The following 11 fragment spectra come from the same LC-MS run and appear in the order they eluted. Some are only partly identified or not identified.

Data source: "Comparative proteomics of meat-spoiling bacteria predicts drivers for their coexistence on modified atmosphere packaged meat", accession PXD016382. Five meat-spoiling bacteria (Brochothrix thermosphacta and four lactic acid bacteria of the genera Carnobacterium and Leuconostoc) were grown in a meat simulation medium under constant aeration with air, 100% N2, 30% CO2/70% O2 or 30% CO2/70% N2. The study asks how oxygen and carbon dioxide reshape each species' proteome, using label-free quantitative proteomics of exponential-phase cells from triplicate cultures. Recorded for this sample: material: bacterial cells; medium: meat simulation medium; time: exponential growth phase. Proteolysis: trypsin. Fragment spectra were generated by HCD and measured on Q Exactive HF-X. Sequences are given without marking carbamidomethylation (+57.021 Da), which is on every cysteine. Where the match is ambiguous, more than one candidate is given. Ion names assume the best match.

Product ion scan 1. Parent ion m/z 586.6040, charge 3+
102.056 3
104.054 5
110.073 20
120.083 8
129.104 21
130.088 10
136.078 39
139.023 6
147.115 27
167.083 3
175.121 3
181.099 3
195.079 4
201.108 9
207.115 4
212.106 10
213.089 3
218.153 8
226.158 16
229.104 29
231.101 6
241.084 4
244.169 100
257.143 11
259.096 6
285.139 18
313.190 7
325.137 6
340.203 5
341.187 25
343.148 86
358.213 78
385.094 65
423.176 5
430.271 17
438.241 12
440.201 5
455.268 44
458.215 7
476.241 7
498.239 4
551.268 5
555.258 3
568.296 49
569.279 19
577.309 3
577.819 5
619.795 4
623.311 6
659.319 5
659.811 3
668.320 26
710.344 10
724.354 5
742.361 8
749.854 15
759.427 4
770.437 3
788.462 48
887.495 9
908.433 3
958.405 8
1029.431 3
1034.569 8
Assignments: Imm-Y (136.078), y1 (147.115), y12++ (668.320), y1-H2O (129.104), y13++ (749.854), y6 (710.344), y1-NH3 (130.088), y2 (218.153), Imm-F (120.083), b8-H2O (958.405), y4 (476.241), b2 (259.096), a2 (231.101), y5 (623.311), y12-H2O++ (659.319), b2-H2O (241.084), y11++ (619.795), b9-H2O (1029.431), a1 (102.056), y12-NH3++ (659.811)
Matches:
1. EEYPREDGASFEEAK picked at isotope +1 (almost certain, 99%)
Monoisotopic mass: 1755.7588 Da | Matched intensity: 22% | Bonds covered: 8 of 14 | Neutral mass: 1756.790 Da (M+1 peak)

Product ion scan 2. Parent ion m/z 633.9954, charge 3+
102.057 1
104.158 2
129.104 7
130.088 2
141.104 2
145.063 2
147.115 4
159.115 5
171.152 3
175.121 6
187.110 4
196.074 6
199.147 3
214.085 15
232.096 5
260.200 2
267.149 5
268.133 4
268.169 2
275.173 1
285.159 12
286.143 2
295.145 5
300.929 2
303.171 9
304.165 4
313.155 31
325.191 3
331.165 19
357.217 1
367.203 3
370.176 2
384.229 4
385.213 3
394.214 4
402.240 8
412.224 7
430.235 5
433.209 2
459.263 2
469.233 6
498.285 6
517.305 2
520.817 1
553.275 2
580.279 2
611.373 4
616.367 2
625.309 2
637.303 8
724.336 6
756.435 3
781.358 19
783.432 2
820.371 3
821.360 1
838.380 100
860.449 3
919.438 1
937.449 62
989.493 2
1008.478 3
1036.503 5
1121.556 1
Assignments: y1-H2O (129.104), b4 (498.285), y1 (147.115), b5 (611.373), y7 (860.449), b7 (783.432), y5 (616.367), y8 (989.493), y4 (517.305), y1-NH3 (130.088), Imm-E (102.057), y2 (275.173)
Matches:
1. RVNQLN[Deamidated]GQEDEVELQK (highly likely, 85%)
Monoisotopic mass: 1898.9334 Da | Matched intensity: 8% | Bonds covered: 9 of 15 | Neutral mass: 1898.964 Da

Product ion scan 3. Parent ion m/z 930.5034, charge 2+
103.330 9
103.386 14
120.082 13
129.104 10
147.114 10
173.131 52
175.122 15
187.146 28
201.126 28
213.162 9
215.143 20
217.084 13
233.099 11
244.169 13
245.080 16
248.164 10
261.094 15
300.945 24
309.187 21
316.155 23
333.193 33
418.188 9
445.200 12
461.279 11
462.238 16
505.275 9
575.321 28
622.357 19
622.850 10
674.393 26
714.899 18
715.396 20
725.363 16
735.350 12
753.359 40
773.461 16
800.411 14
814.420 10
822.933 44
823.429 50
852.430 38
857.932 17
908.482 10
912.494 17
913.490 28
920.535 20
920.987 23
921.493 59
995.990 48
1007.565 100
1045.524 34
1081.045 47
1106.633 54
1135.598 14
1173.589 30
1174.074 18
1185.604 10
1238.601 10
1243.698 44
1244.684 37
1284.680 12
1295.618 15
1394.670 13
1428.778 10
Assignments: y9 (1007.565), p-NH3++ (921.493), y10 (1106.633), LS-CO internal (173.131), y15++ M+1 (823.429), y15++ (822.933), y11 (1243.698), b7 (753.359), b8 (852.430), y3 (333.193), y5 (575.321), a2 (187.146), LS internal (201.126), y6 (674.393), p-H2O++ (920.987), b2 (215.143), y13++ M+1 (715.396), y8 (920.535), y11++ (622.357), y13++ (714.899), y7 (773.461), y4 (462.238), y1 (175.122), SE internal (217.084), Imm-F (120.082), b7-H2O (735.350), b12 (1284.680), y15-NH3++ (814.420), b11 (1185.604), y13 (1428.778), VL internal (213.162)
Matches:
1. TLSEGQHVSFVVLEGTR picked at isotope +1 (almost certain, 99%)
Monoisotopic mass: 1857.9585 Da | Matched intensity: 60% | Bonds covered: 12 of 16 | Neutral mass: 1858.992 Da (M+1 peak)

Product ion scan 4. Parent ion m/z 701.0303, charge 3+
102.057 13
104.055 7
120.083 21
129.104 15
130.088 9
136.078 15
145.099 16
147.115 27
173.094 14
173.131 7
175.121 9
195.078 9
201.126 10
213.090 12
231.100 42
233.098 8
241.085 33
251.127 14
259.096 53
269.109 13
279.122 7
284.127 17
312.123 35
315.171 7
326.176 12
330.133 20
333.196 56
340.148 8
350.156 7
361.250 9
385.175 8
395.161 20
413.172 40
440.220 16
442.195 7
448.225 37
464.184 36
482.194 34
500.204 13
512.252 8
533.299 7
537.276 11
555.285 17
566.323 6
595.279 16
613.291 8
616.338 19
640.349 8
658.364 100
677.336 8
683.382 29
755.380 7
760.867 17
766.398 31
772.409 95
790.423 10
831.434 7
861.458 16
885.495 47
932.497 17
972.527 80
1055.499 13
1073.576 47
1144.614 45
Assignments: y6-H2O (772.409), y1 (147.115), y8 (932.497), y7 (861.458), Imm-Y (136.078), y1-H2O (129.104), b2 (269.109), b10 (1055.499), Imm-E (102.057), y6 (790.423), y1-NH3 (130.088), y5 (677.336), b3 (340.148), Imm-M (104.055), b5 (566.323)
Matches:
1. MHALLTGESDLAALETHYK picked at isotope +1 (almost certain, 99%)
Monoisotopic mass: 2099.0357 Da | Matched intensity: 19% | Bonds covered: 9 of 18 | Neutral mass: 2100.069 Da (M+1 peak)

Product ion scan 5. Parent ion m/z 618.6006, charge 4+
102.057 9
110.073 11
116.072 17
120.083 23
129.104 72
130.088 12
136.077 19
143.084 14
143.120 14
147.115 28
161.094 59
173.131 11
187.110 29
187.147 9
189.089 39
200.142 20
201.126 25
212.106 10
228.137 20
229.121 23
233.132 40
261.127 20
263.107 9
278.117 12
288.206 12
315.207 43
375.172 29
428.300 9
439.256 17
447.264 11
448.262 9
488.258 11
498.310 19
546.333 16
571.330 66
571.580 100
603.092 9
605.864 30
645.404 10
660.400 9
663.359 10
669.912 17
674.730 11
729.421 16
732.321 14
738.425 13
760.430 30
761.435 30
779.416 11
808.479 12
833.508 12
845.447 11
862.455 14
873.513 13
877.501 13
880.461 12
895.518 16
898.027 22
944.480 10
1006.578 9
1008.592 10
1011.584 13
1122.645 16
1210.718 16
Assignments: y20++++ M+1 (571.580), y1-H2O (129.104), y20++++ (571.330), a2 (161.094), y3 (315.207), b2 (189.089), y11++ (605.864), y20+++ (761.435), PYN internal (375.172), y1 (147.115), y2-NH3 (201.126), y16++ (898.027), y2-H2O (200.142), Imm-Y (136.077), y12++ (669.912), y11 (1210.718), y18++ (1011.584), y1-NH3 (130.088), y15++ (833.508), y18+++ (674.730), PYNI internal (488.258), b14++ (779.416), Imm-E (102.057)
Matches:
1. TSPYNIEDIVKPTVEEVKIPAK picked at isotope +1 (highly likely, 90%)
Monoisotopic mass: 2469.3367 Da | Matched intensity: 54% | Bonds covered: 9 of 21 | Neutral mass: 2470.373 Da (M+1 peak)

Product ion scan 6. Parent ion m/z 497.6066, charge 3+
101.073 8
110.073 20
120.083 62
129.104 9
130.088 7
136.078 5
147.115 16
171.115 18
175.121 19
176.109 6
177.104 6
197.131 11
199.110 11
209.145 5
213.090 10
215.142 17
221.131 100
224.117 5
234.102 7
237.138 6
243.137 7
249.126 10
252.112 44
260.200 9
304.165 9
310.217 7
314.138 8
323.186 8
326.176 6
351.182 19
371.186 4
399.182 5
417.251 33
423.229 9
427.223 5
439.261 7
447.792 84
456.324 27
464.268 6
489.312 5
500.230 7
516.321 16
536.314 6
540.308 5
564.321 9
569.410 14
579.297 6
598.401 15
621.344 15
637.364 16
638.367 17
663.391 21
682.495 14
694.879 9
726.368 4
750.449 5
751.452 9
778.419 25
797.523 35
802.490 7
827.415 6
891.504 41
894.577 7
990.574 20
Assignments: a2 (221.131), Imm-F (120.083), GGH internal (252.112), y7 (891.504), y3 (417.251), y6 (778.419), y5 (663.391), Imm-H (110.073), y8 (990.574), GGHV internal (351.182), y1 (175.121), IE-CO internal (215.142), y4 (516.321), y11++ (621.344), b2 (249.126), y2 (304.165), y12++ (694.879), y9++ (564.321), IE internal (243.137), b5 (500.230), b8 (827.415), HV internal (237.138), FGGH internal (399.182), HV-CO internal (209.145)
Matches:
1. TFGGHVLDFVIER picked at isotope +1 (almost certain, 99%)
Monoisotopic mass: 1488.7725 Da | Matched intensity: 53% | Bonds covered: 11 of 12 | Neutral mass: 1489.798 Da (M+1 peak)

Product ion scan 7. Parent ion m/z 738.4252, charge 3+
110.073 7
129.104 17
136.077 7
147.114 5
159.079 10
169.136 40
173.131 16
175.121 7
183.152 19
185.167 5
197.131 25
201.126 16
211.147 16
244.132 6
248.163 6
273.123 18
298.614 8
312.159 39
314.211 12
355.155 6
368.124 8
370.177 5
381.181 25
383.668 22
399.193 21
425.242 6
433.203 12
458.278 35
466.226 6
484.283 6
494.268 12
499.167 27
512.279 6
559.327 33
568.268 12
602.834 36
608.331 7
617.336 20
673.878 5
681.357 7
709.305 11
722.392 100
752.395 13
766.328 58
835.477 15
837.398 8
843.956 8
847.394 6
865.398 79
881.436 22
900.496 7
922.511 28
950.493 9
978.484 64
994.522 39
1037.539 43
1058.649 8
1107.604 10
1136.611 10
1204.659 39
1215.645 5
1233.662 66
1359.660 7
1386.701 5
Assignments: y1-H2O (129.104), b2 (201.126), a2 (173.131), b3 (314.211), y17++ (843.956), Imm-Y (136.077), y18++ (900.496), Imm-H (110.073), y2 (248.163), y1 (147.114)
Matches:
1. TVLVLGGAGYIGSHAVDQLITK picked at isotope +1 (more likely than not, 65%)
Neutral mass: 2212.254 Da (M+1 peak)

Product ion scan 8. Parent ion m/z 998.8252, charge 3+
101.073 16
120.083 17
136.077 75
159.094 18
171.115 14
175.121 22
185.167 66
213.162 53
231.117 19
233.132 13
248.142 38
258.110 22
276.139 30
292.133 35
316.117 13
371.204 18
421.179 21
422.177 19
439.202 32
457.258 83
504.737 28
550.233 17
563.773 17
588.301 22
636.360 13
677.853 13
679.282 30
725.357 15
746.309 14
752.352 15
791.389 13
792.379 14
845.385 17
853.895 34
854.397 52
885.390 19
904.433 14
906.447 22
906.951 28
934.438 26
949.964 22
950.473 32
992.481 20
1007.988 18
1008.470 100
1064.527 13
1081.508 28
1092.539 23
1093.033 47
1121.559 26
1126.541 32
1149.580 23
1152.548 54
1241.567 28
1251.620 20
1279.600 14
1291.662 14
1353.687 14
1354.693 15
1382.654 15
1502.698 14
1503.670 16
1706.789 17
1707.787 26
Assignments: y4 (457.258), Imm-Y (136.077), y20++ M+1 (1093.033), a2 (248.142), b3 (439.202), y17++ M+1 (950.473), y10 (1126.541), b5-NH3 (679.282), b2 (276.139), y11 (1241.567), y16++ M+1 (906.951), y20++ (1092.539), y1 (175.121), y16++ (906.447), y5 (588.301), y17++ (949.964), YQE internal (421.179), p-NH3+++ (992.481), b3-NH3 (422.177), y7 (885.390), y10++ (563.773), Imm-F (120.083), b4-NH3 (550.233), a1 (101.073), y6 (725.357), y13 (1502.698), b6-H2O (791.389)
Matches:
1. QFYQELGLDSPIVNFN[Deamidated]GALCHMPANR picked at isotope +2 (highly likely, 90%)
Monoisotopic mass: 2991.4007 Da | Matched intensity: 45% | Bonds covered: 13 of 25 | Neutral mass: 2993.454 Da (M+2 peak)

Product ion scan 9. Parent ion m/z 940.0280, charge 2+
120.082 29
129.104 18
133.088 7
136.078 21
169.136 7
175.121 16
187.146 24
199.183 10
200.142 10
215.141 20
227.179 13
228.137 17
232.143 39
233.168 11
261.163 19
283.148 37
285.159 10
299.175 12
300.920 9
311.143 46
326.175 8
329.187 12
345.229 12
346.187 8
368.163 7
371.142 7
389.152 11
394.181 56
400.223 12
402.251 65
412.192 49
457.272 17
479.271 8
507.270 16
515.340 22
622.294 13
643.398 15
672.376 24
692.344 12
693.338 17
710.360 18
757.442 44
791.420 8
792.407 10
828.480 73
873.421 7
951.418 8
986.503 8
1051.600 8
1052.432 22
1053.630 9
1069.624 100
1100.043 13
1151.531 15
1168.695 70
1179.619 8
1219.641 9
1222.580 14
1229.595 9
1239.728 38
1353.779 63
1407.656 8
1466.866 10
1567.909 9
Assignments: y10 (1069.624), y8 (828.480), y11 (1168.695), y4 (402.251), y13 (1353.779), b3-H2O (394.181), b3 (412.192), b2 (311.143), y7 (757.442), y2 (232.143), y12 (1239.728), a2 (283.148), Imm-F (120.082), TI-CO internal (187.146), y5 (515.340), Imm-Y (136.078), TI internal (215.141), b6 (710.360), IN internal (228.137), b6-NH3 (693.338), y1 (175.121), b4-H2O (507.270), y6 (643.398), b5-NH3 (622.294), TINA internal (400.223), INA internal (299.175), TIN internal (329.187), y3 (345.229), b6-H2O (692.344), b7-NH3 (792.407), NAV internal (285.159), y14 (1466.866), IN-CO internal (200.142), y15 (1567.909), b7-H2O (791.420)
Matches:
1. FYTINAVQLANQIGLGR picked at isotope +1 (almost certain, 99%)
Monoisotopic mass: 1877.0159 Da | Matched intensity: 76% | Bonds covered: 14 of 16 | Neutral mass: 1878.041 Da (M+1 peak)

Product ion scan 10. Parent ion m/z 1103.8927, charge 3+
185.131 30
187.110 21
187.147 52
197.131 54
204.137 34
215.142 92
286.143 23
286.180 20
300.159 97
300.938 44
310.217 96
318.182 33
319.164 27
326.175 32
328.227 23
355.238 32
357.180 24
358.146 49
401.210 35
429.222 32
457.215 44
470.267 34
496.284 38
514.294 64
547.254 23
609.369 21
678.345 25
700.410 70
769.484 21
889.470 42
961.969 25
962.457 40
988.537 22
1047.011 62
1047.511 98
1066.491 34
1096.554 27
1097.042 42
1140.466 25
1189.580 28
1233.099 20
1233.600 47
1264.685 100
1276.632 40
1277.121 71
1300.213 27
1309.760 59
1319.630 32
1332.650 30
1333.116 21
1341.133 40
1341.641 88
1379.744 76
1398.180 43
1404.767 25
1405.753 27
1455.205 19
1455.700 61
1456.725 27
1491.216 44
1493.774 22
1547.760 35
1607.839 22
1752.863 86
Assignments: y21++ M+1 (1047.511), LAD internal (300.159), b3-H2O (310.217), b2 (215.142), y26++ M+1 (1341.641), b5 (514.294), y21++ (1047.011), y28++ M+1 (1455.700), b2-H2O (197.131), a2 (187.147), y24++ M+1 (1233.600), y26++ (1341.133), y25++ (1276.632), b5-H2O (496.284), TLAD internal (401.210), y2 (204.137), y3 (318.182), y26-NH3++ (1332.650), y23++ (1189.580), y22++ (1096.554), y19++ (961.969), y12 (1140.466), b3 (328.227), y6 (547.254), b6-H2O (609.369), y2-NH3 (187.110), y24++ (1233.099), TLA internal (286.180), y28++ (1455.205)
Matches:
1. ITLADIESSWVGLRPLISTN[Deamidated]GGSDYNGGDNGK picked at isotope +2 (highly likely, 85%)
Monoisotopic mass: 3306.6004 Da | Matched intensity: 49% | Bonds covered: 15 of 31 | Neutral mass: 3308.656 Da (M+2 peak)

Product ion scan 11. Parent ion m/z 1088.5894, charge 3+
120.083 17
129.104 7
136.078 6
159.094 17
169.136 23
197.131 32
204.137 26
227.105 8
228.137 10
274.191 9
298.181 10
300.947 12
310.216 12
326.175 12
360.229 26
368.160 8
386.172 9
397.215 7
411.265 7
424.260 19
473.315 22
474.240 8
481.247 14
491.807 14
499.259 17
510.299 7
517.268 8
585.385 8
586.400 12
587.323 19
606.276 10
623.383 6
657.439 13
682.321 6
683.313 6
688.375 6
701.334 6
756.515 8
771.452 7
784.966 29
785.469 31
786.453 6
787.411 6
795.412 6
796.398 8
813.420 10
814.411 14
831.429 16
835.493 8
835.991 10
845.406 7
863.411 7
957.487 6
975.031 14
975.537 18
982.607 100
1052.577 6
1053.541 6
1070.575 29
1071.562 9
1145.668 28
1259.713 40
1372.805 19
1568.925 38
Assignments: y10 (982.607), y12 (1259.713), y15 (1568.925), PV internal (197.131), y15++ M+1 (785.469), y15++ (784.966), y11 (1145.668), y4 (360.229), y2 (204.137), PV-CO internal (169.136), y5 (473.315), PVIN internal (424.260), y13 (1372.805), PVINY internal (587.323), Imm-F (120.083), Imm-W (159.094), b6-H2O (499.259), b9 (831.429), b9-NH3 (814.411), y10++ (491.807), y7 (657.439), PVI internal (310.216), y6 (586.400), PEV internal (326.175), b9-H2O (813.420), y16++ M+1 (835.991), TPV internal (298.181), NI internal (228.137), b5-H2O (386.172), b6 (517.268), PE internal (227.105), y8 (756.515), y16++ (835.493), TPVI internal (411.265), y1-H2O (129.104), PEVA internal (397.215), PEVAI internal (510.299), Imm-Y (136.078), PEVAIL internal (623.383)
Matches:
1. GGSTTISNIGSIGGGWFTPVINYPEVAILGVGK picked at isotope +2 (highly likely, 90%)
Monoisotopic mass: 3260.7081 Da | Matched intensity: 76% | Bonds covered: 14 of 32 | Neutral mass: 3262.746 Da (M+2 peak)